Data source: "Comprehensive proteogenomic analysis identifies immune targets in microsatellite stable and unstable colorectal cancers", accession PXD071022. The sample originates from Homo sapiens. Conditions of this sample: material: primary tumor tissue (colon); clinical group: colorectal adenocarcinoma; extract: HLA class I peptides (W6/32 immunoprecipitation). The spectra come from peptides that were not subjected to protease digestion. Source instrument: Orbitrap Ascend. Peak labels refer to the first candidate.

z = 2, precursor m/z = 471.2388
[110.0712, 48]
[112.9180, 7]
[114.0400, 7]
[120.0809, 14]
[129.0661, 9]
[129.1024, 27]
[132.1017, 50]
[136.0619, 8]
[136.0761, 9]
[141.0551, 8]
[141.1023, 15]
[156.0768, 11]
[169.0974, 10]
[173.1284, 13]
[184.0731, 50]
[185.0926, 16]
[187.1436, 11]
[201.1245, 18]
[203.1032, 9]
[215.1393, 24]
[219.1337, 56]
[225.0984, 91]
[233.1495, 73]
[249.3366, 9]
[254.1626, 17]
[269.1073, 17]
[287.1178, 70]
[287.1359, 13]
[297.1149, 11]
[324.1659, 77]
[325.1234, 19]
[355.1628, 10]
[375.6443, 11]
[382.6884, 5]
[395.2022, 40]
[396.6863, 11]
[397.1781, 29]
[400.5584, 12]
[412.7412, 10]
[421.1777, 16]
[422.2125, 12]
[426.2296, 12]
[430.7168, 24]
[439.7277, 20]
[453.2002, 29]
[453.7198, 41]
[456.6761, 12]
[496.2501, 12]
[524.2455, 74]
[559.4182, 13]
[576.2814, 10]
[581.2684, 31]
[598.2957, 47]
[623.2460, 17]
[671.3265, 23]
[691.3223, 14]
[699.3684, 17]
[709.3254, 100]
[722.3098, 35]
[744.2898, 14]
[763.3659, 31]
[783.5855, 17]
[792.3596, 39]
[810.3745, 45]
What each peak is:
- y1+ +L, 132.1017
- y2+ +T, 233.1495
- b2+ +SH, 225.0984
- b3+ +V, 324.1659
- b4+ +A, 395.2022
- b5+ +E, 524.2455
- b6+ +G, 581.2684
- b7+ +Q, 709.3254
- b7++, 355.1628
- b8+ +T, 810.3745
- y2-H2O+, 215.1393
- y7-H2O+, 699.3684
- b7-H2O+, 691.3223
- b8-H2O+, 792.3596
- b8-H2O++, 396.6863
- b8-NH3++, 397.1781
- a5+, 496.2501
- internal GQT, 287.1359
- Imm-H, 110.0712
Assignment: SHVAEGQTL, 0.99
PTMs: none
Elemental formula: C39H64N12O15
Explained intensity: 48%
Cleavages seen: 7 of 8
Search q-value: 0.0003
Measured neutral mass: 940.463 Da
Residues the ladder does not order: S1-H2